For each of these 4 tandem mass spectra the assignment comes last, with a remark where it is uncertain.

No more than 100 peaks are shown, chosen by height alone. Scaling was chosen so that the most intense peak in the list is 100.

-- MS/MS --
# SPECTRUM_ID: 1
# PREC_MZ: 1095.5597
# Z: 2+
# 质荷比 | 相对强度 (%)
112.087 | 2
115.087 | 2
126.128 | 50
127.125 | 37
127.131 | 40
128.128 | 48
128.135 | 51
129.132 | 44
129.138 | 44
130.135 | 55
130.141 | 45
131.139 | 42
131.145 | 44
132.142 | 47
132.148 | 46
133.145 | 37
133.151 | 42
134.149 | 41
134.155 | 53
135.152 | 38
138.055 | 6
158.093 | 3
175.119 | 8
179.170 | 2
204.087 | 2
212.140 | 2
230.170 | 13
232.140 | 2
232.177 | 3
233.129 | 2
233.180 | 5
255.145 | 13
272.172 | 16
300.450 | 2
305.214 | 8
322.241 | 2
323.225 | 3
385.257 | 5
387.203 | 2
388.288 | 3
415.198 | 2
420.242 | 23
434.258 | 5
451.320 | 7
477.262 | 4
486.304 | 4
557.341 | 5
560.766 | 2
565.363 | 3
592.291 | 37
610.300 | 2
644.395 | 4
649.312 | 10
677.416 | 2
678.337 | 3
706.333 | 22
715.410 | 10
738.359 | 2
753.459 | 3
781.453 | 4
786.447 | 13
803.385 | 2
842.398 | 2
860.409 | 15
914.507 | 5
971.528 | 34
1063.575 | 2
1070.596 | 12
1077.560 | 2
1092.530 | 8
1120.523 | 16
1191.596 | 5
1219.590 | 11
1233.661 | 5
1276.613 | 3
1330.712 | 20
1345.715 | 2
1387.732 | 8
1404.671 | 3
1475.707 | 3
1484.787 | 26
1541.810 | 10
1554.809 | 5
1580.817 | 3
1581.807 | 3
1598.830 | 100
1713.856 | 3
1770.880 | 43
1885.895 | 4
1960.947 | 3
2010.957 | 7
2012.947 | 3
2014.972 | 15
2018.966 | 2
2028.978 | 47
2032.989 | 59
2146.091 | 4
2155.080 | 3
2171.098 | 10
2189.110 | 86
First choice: [+304.2071]-DGDGGRRDVPGTLMEPGR via the M+1 peak (0.50)
What each peak is:
m/z 175.119: y1 +R
m/z 232.140: y2 +G
m/z 420.242: b1 +[+304.2071]-D
m/z 477.262: b2 +G
m/z 592.291: b3 +D
m/z 649.312: b4 +G
m/z 706.333: b5 +G
m/z 158.093: y1-NH3
m/z 1713.856: b14-H2O
m/z 678.337: a5
m/z 2189.110: parent
m/z 112.087: imm. R-NH3
m/z 305.214: tag ion
m/z 126.128: reporter
m/z 127.125: reporter
m/z 127.131: reporter
m/z 128.128: reporter
m/z 128.135: reporter
m/z 129.132: reporter
m/z 129.138: reporter
m/z 130.135: reporter
m/z 130.141: reporter
m/z 131.139: reporter
m/z 131.145: reporter
m/z 132.142: reporter
m/z 132.148: reporter
m/z 133.145: reporter
m/z 133.151: reporter
m/z 134.149: reporter
m/z 134.155: reporter
m/z 135.152: reporter

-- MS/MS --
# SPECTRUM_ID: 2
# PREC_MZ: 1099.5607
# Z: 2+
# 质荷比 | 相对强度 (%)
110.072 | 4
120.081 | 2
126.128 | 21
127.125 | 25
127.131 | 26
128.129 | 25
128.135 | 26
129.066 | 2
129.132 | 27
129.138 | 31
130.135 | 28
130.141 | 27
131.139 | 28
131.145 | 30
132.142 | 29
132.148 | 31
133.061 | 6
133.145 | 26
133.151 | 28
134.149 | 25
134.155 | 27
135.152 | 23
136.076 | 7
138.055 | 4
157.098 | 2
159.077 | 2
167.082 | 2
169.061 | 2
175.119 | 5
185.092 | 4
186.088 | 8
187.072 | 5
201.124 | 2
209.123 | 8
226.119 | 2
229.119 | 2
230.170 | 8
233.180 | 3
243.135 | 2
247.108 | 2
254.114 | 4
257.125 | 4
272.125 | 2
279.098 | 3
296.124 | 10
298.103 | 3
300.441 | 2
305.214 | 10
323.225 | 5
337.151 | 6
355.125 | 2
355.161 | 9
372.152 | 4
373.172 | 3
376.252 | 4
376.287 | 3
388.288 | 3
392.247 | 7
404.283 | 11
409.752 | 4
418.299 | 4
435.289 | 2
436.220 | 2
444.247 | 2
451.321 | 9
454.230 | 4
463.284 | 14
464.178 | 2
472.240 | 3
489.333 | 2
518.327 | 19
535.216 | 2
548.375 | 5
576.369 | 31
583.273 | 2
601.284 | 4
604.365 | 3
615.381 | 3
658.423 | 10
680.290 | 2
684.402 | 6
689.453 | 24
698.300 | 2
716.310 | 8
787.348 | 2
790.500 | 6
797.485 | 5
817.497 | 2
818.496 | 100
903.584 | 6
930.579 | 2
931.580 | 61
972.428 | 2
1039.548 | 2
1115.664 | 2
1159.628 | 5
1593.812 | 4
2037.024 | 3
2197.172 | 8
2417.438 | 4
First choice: [+304.2071]-SAILEIPSSTVEDAGQYN (0.90)
Mods: a TMTpro tag on the N-terminus | Matched intensity: 80% | Bonds covered: 8 of 17 | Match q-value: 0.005
What each peak is:
m/z 296.124: y2 +YN
m/z 392.247: b1 +[+304.2071]-S
m/z 463.284: b2 +A
m/z 576.369: b3 +I
m/z 689.453: b4 +L
m/z 818.496: b5 +E
m/z 931.580: b6 +I
m/z 1115.664: b8 +PS
m/z 279.098: y2-NH3
m/z 464.178: y4-NH3
m/z 535.216: y5-NH3
m/z 435.289: a2
m/z 548.375: a3
m/z 790.500: a5
m/z 903.584: a6
m/z 129.066: internal AG
m/z 157.098: internal PS-CO
m/z 159.077: internal DA-CO
m/z 167.082: internal PS-H2O
m/z 185.092: internal PS
m/z 186.088: internal GQ
m/z 187.072: internal DA
m/z 201.124: internal TV
m/z 229.119: internal VE
m/z 243.135: internal LE
m/z 254.114: internal PSS-H2O
m/z 257.125: internal AGQ
m/z 272.125: internal PSS
m/z 372.152: internal DAGQ
m/z 373.172: internal PSST
m/z 472.240: internal PSSTV
m/z 601.284: internal PSSTVE
m/z 136.076: imm. Y
m/z 305.214: tag ion
m/z 126.128: reporter
m/z 127.125: reporter
m/z 127.131: reporter
m/z 128.129: reporter
m/z 128.135: reporter
m/z 129.132: reporter
m/z 129.138: reporter
m/z 130.135: reporter
m/z 130.141: reporter
m/z 131.139: reporter
m/z 131.145: reporter
m/z 132.142: reporter
m/z 132.148: reporter
m/z 133.145: reporter
m/z 133.151: reporter
m/z 134.149: reporter
m/z 134.155: reporter
m/z 135.152: reporter

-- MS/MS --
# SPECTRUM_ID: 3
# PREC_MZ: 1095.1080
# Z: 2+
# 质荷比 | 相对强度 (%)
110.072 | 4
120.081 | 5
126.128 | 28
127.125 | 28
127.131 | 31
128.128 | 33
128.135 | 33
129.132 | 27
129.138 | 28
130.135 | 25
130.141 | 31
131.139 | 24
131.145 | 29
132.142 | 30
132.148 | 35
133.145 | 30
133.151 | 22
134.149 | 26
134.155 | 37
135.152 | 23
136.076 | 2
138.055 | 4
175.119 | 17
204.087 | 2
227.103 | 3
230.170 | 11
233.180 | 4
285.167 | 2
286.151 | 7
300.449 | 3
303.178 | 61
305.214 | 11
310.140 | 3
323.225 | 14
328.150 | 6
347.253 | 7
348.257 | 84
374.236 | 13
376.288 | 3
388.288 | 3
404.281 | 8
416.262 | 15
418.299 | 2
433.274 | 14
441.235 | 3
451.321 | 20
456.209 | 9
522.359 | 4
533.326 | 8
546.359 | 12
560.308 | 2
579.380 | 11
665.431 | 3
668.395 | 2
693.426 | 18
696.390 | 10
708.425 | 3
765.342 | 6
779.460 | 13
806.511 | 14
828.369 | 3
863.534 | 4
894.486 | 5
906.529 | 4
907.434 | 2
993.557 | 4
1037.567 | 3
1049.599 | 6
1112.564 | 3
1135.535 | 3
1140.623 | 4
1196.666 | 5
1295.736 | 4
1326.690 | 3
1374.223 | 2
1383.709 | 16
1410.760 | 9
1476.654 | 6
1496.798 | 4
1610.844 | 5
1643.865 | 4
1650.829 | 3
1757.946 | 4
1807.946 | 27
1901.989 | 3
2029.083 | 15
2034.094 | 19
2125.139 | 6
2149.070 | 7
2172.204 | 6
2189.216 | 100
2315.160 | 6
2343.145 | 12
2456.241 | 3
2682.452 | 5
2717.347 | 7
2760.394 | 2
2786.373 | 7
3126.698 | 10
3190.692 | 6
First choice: [+304.2071]-QLFIGGEFVDAEGAK[+304.2071] (0.99)
Mods: a TMTpro tag on the N-terminus and a TMTpro tag on K15 | Matched intensity: 63% | Bonds covered: 13 of 14 | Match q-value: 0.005
What each peak is:
m/z 451.321: y1 +K[+304.2071]
m/z 522.359: y2 +A
m/z 579.380: y3 +G
m/z 708.425: y4 +E
m/z 779.460: y5 +A
m/z 894.486: y6 +D
m/z 993.557: y7 +V
m/z 1140.623: y8 +F
m/z 1326.690: y10 +GE
m/z 1383.709: y11 +G
m/z 1496.798: y12 +I
m/z 1643.865: y13 +F
m/z 433.274: b1 +[+304.2071]-Q
m/z 546.359: b2 +L
m/z 693.426: b3 +F
m/z 806.511: b4 +I
m/z 863.534: b5 +G
m/z 1049.599: b7 +GE
m/z 1196.666: b8 +F
m/z 1295.736: b9 +V
m/z 1410.760: b10 +D
m/z 1610.844: b12 +AE
m/z 1650.829: b13-NH3
m/z 665.431: a3
m/z 2189.216: parent
m/z 120.081: imm. F
m/z 305.214: tag ion
m/z 126.128: reporter
m/z 127.125: reporter
m/z 127.131: reporter
m/z 128.128: reporter
m/z 128.135: reporter
m/z 129.132: reporter
m/z 129.138: reporter
m/z 130.135: reporter
m/z 130.141: reporter
m/z 131.139: reporter
m/z 131.145: reporter
m/z 132.142: reporter
m/z 132.148: reporter
m/z 133.145: reporter
m/z 133.151: reporter
m/z 134.149: reporter
m/z 134.155: reporter
m/z 135.152: reporter

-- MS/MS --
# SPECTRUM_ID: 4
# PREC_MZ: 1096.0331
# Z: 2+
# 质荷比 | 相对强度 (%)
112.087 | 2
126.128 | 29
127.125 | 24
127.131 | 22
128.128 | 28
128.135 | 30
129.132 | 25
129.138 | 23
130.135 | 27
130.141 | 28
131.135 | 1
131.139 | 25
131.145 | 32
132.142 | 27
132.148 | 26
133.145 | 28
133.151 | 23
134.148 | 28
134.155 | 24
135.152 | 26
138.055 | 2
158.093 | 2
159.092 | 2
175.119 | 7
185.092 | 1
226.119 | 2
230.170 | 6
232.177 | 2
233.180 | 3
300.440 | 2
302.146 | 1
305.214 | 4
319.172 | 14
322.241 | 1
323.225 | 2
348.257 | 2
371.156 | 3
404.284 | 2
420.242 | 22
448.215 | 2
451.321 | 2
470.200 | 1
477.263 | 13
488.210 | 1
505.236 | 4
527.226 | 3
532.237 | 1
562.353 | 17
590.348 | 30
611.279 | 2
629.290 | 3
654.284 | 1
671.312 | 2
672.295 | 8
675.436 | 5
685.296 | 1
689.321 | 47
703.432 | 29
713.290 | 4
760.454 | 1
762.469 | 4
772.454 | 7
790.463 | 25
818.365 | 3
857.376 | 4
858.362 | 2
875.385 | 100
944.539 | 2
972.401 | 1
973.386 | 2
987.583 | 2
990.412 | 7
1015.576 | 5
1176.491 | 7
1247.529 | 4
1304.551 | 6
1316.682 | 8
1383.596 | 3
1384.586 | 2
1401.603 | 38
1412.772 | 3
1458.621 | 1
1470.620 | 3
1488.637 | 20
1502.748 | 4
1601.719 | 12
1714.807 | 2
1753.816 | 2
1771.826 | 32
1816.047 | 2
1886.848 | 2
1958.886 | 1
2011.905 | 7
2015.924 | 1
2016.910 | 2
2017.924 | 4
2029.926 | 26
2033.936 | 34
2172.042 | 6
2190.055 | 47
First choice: [+304.2071]-DGLLSPGAWN[+0.9840]GEPSGEGSR (0.99)
Mods: a TMTpro tag on the N-terminus and deamidation on N10 | Matched intensity: 85% | Bonds covered: 16 of 18 | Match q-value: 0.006
What each peak is:
m/z 175.119: y1 +R
m/z 319.172: y3 +GS
m/z 448.215: y4 +E
m/z 505.236: y5 +G
m/z 689.321: y7 +PS
m/z 818.365: y8 +E
m/z 875.385: y9 +G
m/z 990.412: y10 +N[+0.9840]
m/z 1176.491: y11 +W
m/z 1247.529: y12 +A
m/z 1304.551: y13 +G
m/z 1401.603: y14 +P
m/z 1488.637: y15 +S
m/z 1601.719: y16 +L
m/z 1714.807: y17 +L
m/z 1771.826: y18 +G
m/z 420.242: b1 +[+304.2071]-D
m/z 477.263: b2 +G
m/z 590.348: b3 +L
m/z 703.432: b4 +L
m/z 790.463: b5 +S
m/z 944.539: b7 +PG
m/z 1015.576: b8 +A
m/z 1316.682: b10 +WN[+0.9840]
m/z 1502.748: b12 +GE
m/z 158.093: y1-NH3
m/z 302.146: y3-NH3
m/z 488.210: y5-NH3
m/z 671.312: y7-H2O
m/z 672.295: y7-NH3
m/z 857.376: y9-H2O
m/z 858.362: y9-NH3
m/z 972.401: y10-H2O
m/z 973.386: y10-NH3
m/z 1383.596: y14-H2O
m/z 1470.620: y15-H2O
m/z 1753.816: y18-H2O
m/z 772.454: b5-H2O
m/z 562.353: a3
m/z 675.436: a4
m/z 762.469: a5
m/z 987.583: a8
m/z 185.092: internal SP
m/z 226.119: internal PGA
m/z 371.156: internal GEPS
m/z 527.226: internal PGAWN[+0.9840]
m/z 112.087: imm. R-NH3
m/z 159.092: imm. W
m/z 305.214: tag ion
m/z 126.128: reporter
m/z 127.125: reporter
m/z 127.131: reporter
m/z 128.128: reporter
m/z 128.135: reporter
m/z 129.132: reporter
m/z 129.138: reporter
m/z 130.135: reporter
m/z 130.141: reporter
m/z 131.135: reporter
m/z 131.139: reporter
m/z 131.145: reporter
m/z 132.142: reporter
m/z 132.148: reporter
m/z 133.145: reporter
m/z 133.151: reporter
m/z 134.148: reporter
m/z 134.155: reporter
m/z 135.152: reporter

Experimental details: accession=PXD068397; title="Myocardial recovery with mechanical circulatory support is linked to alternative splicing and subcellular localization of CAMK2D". Species: Homo sapiens. The peptides come from proteins digested with trypsin. Measurements were performed with Q Exactive HF-X as the instrument. Fragment m/z values are singly charged equivalents where a charge could be assigned, and as recorded otherwise.